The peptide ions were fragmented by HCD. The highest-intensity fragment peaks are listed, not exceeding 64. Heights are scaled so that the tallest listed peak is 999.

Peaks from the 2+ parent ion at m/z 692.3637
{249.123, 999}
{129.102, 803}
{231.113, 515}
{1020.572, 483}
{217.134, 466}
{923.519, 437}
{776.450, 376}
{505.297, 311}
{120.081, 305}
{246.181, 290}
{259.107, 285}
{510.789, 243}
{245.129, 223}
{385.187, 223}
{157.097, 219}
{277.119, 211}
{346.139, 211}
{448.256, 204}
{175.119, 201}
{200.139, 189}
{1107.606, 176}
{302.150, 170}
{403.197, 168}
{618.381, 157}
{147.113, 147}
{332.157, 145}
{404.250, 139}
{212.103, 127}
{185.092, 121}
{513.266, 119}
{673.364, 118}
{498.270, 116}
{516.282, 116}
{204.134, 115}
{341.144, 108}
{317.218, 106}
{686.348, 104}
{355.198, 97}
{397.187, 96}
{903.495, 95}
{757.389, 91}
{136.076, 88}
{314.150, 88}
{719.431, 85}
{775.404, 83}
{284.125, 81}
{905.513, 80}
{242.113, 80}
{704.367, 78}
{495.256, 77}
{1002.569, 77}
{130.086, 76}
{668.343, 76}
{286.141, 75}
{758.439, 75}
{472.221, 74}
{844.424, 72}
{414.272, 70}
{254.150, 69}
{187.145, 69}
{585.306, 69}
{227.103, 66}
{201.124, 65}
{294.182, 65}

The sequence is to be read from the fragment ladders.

The precursor sits at m/z 692.3637 with charge 2+, so the neutral mass is 1382.713 Da.

We read the y series from the C-terminus, starting from water plus a proton (19.018):
y2 246.181: +227.163 = a gap consistent with K + V
y3 317.218: +71.037 = A
y4 404.250: +87.032 = S
y5 505.297: +101.047 = T
y6 618.381: +113.084 = L/I
y7 719.431: +101.050 = T
y8 776.450: +57.019 = G
y9 923.519: +147.069 = F
y10 1020.572: +97.053 = P
y11 1107.606: +87.034 = S
Delta mass, final y ion to intact peptide (MH+): 276.11 = a gap consistent with E + F

Sequence with mass gaps: <276.11>SPFGTLTSA<227.163>. L stands for leucine or isoleucine, which have the same mass.

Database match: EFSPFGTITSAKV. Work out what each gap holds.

276.11 = EF (calculated 276.111)
227.163 = KV (calculated 227.163)
Peptide mass: 1382.708 Da (calculated).

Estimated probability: 99%
Fragment assignments: 120.081 is imm F, 157.097 is SP-CO internal, 185.092 is SP internal, 200.139 is AK internal, 217.134 is PF-CO internal, 245.129 is PF internal, 246.181 is y2, 249.123 is a2, 259.107 is b2-H2O, 277.119 is b2, 302.150 is PFG internal, 314.150 is FSP-H2O internal, 317.218 is y3, 332.157 is FSP internal, 346.139 is b3-H2O, 403.197 is PFGT internal, 404.250 is y4, 505.297 is y5, 510.789 is y10 2+, 516.282 is PFGTI internal, 618.381 is y6, 719.431 is y7, 758.439 is y8-H2O, 776.450 is y8, 905.513 is y9-H2O, 923.519 is y9, 1002.569 is y10-H2O, 1020.572 is y10, 1107.606 is y11